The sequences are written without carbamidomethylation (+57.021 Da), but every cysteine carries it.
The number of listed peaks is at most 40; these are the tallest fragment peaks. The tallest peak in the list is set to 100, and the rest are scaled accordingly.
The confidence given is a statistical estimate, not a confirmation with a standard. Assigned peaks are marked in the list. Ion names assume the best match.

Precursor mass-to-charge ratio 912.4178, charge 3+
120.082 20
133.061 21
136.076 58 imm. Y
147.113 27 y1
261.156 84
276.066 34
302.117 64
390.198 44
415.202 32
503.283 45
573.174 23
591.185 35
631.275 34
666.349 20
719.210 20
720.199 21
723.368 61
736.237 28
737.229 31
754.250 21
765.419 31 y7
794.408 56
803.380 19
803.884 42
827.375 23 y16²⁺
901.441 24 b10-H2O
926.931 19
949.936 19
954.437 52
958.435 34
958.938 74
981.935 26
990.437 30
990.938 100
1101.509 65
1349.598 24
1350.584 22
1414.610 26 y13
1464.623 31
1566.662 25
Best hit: YTSGPGAATIYPAAGGSDDW[Dioxidation]AYDLGVK
Confidence in the match: 35%

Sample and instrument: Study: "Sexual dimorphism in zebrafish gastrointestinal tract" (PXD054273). Sample from Danio rerio. Conditions of this sample: material: gastrointestinal tract. Digest: trypsin. These are HCD spectra acquired on Q Exactive HF.